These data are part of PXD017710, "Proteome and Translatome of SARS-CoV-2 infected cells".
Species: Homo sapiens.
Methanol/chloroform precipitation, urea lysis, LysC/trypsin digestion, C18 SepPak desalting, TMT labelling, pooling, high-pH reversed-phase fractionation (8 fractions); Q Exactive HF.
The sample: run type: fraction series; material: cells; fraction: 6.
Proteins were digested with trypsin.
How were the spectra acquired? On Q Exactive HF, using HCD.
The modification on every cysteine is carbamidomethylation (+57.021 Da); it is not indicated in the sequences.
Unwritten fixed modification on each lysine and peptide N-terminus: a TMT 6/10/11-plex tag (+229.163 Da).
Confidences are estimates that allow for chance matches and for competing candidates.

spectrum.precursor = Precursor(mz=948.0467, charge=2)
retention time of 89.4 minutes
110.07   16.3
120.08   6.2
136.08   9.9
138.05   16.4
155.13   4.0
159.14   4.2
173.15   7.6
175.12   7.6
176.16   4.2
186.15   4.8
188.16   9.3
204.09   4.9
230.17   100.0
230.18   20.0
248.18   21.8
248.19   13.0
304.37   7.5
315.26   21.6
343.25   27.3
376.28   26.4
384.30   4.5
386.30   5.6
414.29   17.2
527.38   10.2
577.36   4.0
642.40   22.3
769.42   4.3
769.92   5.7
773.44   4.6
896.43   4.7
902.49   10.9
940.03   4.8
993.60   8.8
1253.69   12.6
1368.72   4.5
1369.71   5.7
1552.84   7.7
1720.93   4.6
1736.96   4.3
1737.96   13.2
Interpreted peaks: 376.28 (y1); 993.60 (y6); 1253.69 (y8); 1368.72 (y9); 1552.84 (y11); 343.25 (b1); 414.29 (b2); 527.38 (b3); 642.40 (b4); 773.44 (b5); 902.49 (b6); 315.26 (a1); 386.30 (a2); 136.08 (Y immonium); 230.17 (tag ion); 1369.71 (y9 isotope)
Shortlist:
  LALDMEINAYRK [secure]
Mods: only the fixed ones; Molecular formula: C79[13C]8H145N19[15N]2O23S; Monoisotopic mass: 1894.0752 Da; Mass error: +1.9 ppm; Cleavages seen: 7 of 11; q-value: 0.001; From protein: Lamin-B2 (LMNB2, Q03252); Neutral mass: 1894.079 Da; Order taken from the database: I7-R11